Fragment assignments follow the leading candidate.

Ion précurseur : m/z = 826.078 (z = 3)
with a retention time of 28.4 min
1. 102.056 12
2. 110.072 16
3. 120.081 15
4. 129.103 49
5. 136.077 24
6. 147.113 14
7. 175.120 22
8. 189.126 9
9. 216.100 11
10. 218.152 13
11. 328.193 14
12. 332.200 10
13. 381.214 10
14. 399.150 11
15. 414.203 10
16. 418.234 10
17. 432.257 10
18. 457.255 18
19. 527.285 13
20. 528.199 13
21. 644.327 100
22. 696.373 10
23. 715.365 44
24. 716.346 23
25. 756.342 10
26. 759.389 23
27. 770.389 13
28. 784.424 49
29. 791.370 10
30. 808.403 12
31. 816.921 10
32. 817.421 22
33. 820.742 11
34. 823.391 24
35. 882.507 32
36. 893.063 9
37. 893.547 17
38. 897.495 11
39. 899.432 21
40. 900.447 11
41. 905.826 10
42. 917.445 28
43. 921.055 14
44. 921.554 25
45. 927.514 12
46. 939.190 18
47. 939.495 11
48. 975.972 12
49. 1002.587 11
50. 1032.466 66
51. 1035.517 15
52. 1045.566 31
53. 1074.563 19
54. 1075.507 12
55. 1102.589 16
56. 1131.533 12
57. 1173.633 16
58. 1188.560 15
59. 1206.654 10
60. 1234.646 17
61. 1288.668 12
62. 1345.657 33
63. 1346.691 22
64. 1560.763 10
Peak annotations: 644.327 is y6, 1032.466 is y9, 129.103 is y1-H2O, 715.365 is y7, 1345.657 is b13, 882.507 is b8, 1045.566 is b9, 917.445 is y8, 136.077 is Y immonium, 899.432 is y8-H2O, 1102.589 is b10, 1173.633 is b11, 1188.560 is y11, 147.113 is y1, 328.193 is b3, 218.152 is y2, 1131.533 is y10, 102.056 is E immonium, 1288.668 is b12, 418.234 is y4
Likeliest peptide: VDLVAREVYGADGVDW[+15.9949]APEAEAK (fairly confident)
Modified residues: oxidation on W16 | Chemical formula: C109H166N28O38 | Calculated mass: 2475.1918 Da | Intensity explained: 46% | Backbone bonds with an ion: 14 of 22 | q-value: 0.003 | From protein: Formate--tetrahydrofolate ligase (fhs, A0A8S0VVP6) | Taxon: Acididesulfobacillus acetoxydans | Order taken from the database: V1-L3, V4-V8, P18-E19, A20-E21

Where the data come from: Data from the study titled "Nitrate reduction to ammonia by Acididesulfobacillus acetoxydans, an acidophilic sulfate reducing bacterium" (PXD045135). Organism: Acididesulfobacillus acetoxydans. Digestion enzyme: trypsin. The mass spectrometer used was Orbitrap Exploris 480, with HCD as the fragmentation method.